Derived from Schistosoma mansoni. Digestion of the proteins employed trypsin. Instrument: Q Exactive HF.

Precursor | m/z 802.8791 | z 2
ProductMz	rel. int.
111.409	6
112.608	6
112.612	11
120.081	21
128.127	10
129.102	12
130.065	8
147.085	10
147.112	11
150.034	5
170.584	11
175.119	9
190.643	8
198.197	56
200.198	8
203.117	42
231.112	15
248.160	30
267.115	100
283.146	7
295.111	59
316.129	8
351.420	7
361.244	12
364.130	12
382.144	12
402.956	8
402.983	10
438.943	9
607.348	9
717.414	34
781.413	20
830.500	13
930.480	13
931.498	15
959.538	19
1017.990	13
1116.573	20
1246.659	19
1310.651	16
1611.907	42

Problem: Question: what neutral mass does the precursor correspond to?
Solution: The neutral mass is 1603.744 Da, from (m/z − 1.00728) × 2.

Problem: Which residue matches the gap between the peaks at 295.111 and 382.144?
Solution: Gap of 87.033 observed, consistent with residue mass 87.032 for serine (S).

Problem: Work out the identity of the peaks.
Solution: 267.12 a2 | 295.11 b2 | 717.41 y7-CH4SO | 248.16 y2 | 120.08 imm(F) | 781.41 y7 | 1246.66 y12-CH4SO | 959.54 y9-CH4SO | 1310.65 y12 | 231.11 b2-CH4SO | 830.50 y8-CH4SO | 382.14 b3 | 129.10 y1-H2O | 364.13 b3-H2O | 361.24 y3 | 147.11 y1 | 607.35 y5

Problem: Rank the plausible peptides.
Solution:
* M[Oxidation]FSAEEISSM[Oxidation]VLTK (confidence 99%)

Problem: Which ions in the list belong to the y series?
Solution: y1, y2, y3, y5, y7 and y12.